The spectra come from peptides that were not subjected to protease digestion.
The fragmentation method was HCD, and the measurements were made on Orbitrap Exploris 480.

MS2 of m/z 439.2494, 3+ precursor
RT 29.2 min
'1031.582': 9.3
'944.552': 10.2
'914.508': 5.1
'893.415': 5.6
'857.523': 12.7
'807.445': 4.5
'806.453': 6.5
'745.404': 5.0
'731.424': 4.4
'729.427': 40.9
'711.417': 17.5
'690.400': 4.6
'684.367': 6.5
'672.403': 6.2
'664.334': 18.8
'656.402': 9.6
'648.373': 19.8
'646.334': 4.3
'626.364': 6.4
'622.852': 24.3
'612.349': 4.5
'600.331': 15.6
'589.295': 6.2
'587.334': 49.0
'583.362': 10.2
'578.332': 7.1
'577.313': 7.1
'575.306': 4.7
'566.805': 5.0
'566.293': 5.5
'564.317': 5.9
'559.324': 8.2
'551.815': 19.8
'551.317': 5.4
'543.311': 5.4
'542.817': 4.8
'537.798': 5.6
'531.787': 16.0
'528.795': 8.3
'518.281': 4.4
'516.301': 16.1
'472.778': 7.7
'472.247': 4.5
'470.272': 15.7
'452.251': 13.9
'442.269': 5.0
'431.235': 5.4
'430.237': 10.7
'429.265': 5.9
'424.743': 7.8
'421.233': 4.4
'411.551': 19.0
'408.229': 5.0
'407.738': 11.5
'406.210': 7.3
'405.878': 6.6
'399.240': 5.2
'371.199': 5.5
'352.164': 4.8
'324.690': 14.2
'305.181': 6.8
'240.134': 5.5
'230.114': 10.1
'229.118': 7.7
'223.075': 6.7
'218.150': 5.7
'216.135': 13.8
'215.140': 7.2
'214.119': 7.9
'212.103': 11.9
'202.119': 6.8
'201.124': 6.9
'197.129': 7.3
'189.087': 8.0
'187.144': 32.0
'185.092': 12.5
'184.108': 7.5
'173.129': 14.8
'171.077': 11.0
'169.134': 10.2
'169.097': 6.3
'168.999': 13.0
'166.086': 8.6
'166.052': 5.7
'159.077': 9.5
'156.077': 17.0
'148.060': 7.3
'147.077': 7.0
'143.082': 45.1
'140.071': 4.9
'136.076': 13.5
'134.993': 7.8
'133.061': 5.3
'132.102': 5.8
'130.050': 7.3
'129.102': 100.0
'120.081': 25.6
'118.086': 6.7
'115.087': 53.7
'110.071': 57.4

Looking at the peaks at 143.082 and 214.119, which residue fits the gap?
The spacing comes out at 71.037. That corresponds to alanine (A), residue mass 71.037.

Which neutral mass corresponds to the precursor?
The calculation (m/z − 1.00728) × 3 returns 1314.726 Da.

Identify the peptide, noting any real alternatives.
AAAASSKGGRVLEV - 99%

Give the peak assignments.
118.086 (y1+), 672.403 (y6+), 729.427 (y7+), 857.523 (y8+), 429.265 (y8++), 944.552 (y9+), 472.778 (y9++), 1031.582 (y10+), 516.301 (y10++), 551.815 (y11++), 587.334 (y12++), 622.852 (y13++), 143.082 (b2+), 214.119 (b3+), 229.118 (y2-H2O+), 711.417 (y7-H2O+), 578.332 (y12-H2O++), 115.087 (a2+), 212.103 (AAS-H2O internal), 230.114 (AAS internal)

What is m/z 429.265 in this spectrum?
m/z: 429.265 | Ion: y8++ | Description: the last 8 residues (KGGRVLEV), charge 2+

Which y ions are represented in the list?
y1, y6, y7, y8, y9, y10, y11, y12 and y13.